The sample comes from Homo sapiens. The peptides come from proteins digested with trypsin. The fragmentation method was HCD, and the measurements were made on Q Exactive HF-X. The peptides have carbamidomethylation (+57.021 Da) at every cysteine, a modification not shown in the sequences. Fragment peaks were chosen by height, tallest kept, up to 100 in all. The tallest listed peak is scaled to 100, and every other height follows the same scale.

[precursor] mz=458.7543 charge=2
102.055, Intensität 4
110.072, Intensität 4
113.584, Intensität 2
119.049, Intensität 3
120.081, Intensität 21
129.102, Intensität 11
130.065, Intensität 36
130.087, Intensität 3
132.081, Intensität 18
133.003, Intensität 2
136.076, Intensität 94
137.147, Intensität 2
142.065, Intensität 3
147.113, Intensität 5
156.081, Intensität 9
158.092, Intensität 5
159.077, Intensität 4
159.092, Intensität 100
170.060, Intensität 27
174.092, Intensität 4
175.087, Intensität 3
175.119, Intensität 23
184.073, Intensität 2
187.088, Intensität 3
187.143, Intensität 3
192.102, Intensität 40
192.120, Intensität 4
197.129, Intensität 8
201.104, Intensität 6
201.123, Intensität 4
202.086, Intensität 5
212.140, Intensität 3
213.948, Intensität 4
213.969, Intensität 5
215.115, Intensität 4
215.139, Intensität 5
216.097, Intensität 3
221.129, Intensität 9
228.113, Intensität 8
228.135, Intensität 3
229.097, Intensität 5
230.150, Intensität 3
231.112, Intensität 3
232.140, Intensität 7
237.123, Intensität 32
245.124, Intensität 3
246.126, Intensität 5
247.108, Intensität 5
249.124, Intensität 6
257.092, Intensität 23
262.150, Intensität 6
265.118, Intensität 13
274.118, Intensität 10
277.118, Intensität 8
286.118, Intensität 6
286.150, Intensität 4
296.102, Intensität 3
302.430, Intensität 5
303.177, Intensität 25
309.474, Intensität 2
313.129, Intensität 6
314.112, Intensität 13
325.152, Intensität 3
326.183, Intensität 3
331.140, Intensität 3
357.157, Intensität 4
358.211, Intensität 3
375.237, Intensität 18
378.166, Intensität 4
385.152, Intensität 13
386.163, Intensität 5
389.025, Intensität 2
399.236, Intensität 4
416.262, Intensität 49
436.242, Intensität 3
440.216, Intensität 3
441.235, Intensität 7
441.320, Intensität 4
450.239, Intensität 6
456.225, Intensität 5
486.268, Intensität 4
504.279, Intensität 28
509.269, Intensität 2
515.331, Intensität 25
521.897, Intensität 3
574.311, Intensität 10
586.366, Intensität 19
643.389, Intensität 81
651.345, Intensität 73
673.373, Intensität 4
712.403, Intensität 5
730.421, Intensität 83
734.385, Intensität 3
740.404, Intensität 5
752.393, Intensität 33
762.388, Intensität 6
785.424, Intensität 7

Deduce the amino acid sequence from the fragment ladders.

Given a precursor m/z of 458.7543 and a charge of 2+, the neutral mass equals 915.494 Da.

From a start of water plus a proton (19.018), the y ions read from the C-terminal end:
y1 175.119: +156.101 = R
y2 232.140: +57.021 = G
y3 303.177: +71.037 = A
y4 416.262: +113.085 = L/I
y5 515.331: +99.069 = V
y6 586.366: +71.035 = A
y7 643.389: +57.023 = G
y8 730.421: +87.032 = S
The whole peptide (MH+) lies 186.08 above the last y ion, matching W

From a start of one proton (1.007), the b ions read from the N-terminal end:
b2 274.118: +273.111 = possibly C(+57.02) + L/I, or S + W
b3 331.140: +57.022 = G

Result: WSGAVLAGR, 915.493 Da (calculated). These steps cannot tell L from I.

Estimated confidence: 99%
Ions assigned:
175.119 y1
232.140 y2
303.177 y3
416.262 y4
515.331 y5
586.366 y6
643.389 y7
730.421 y8
274.118 b2
331.140 b3
158.092 y1-NH3
215.115 y2-NH3
286.150 y3-NH3
399.236 y4-NH3
712.403 y8-H2O
313.129 b3-H2O
246.126 a2
450.239 parent-NH3 2+
216.097 internal SGA
228.135 internal GAV
159.092 Imm-W